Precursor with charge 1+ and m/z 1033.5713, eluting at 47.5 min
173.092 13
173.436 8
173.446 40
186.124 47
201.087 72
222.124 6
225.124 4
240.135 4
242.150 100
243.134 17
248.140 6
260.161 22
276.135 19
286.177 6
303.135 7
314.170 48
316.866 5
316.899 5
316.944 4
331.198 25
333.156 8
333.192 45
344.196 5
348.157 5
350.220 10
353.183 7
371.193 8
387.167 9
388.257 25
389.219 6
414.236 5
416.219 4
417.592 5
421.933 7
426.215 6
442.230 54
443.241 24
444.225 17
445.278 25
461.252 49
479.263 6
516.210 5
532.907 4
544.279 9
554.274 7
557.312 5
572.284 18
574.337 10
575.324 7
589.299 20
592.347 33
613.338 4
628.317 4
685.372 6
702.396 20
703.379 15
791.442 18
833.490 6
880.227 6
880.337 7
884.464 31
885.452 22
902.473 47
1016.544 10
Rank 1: AELQFGKQI (confidence 99%)
Modifications: none
Molecular formula: C47H76N12O14
Calculated monoisotopic mass: 1032.5604 Da
Precursor mass error: +3.5 ppm
Cleavages seen: 7 of 8
Protein match: Cullin-9 (CUL9, Q8IWT3)
Location: 1760-1768
Taxon: Homo sapiens
Measured neutral mass: 1032.564 Da
Order taken from the database: A1-E2
Annotated peaks:
173.09	a2
186.12	internal GK
201.09	b2
225.12	internal EL-H2O
242.15	y2-H2O
243.13	internal EL
248.14	internal QF-CO
260.16	y2
276.14	internal QF
286.18	a3
314.17	b3
333.16	internal QFG
333.19	internal FGK
353.18	internal ELQ-H2O
371.19	internal ELQ
388.26	y3
389.22	internal LQF
414.24	a4
442.23	b4
445.28	y4
461.25	internal QFGK
575.32	y5-NH3
589.30	b5
592.35	y5
703.38	y6-NH3
833.49	y7
884.46	b8-H2O
885.45	b8-NH3
902.47	b8
1016.54	parent-NH3

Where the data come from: organism=Homo sapiens. No protease step here; the peptides were measured undigested. Mass spectrometer used: Orbitrap Fusion.